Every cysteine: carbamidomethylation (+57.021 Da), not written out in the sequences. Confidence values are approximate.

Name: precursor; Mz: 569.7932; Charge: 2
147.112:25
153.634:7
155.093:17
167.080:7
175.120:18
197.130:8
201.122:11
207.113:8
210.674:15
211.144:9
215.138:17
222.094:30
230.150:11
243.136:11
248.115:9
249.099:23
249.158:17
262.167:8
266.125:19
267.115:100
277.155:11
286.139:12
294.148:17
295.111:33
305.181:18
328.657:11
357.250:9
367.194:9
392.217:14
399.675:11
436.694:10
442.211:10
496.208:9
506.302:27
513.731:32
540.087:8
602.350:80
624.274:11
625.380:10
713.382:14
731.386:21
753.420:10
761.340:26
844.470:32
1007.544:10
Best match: MYLEPLSSAK
Confidence: 0.99
Could also be: n/a
Modified residues: none
Calculated mass: 1137.5740 Da
Error: -1.9 ppm
Share of listed intensity explained: 48%
Bond coverage: 7 of 9
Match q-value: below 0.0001
Protein match: Sperm-associated microtubule inner protein 5 (SPMIP5, Q8WW14)
Protein positions: 221-230
Protein's organism: Homo sapiens
Stretches of unproven order: P5-L6, S8-A9
Annotation: 147.112 y1, 201.122 y2-NH3, 211.144 internal PL, 249.158 internal YL-CO, 267.115 a2, 277.155 internal YL, 295.111 b2, 305.181 y3, 392.217 y4, 602.350 y6, 713.382 y7-H2O, 731.386 y7, 844.470 y8, 1007.544 y9

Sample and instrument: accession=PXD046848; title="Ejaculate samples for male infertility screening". The sample originates from Homo sapiens. Ejaculate split; centrifugation separated seminal plasma and PBS-washed spermatozoa. SDS lysis, 1D-gel concentration, in-gel trypsin digestion. Nano-LC (Ultimate 3000) on a Q Exactive HF Orbitrap, label-free shotgun. Conditions of this sample: material: spermatozoa; clinical group: healthy normozoospermic fertile. Proteins were proteolysed with trypsin. MS/MS acquired on Q Exactive HF.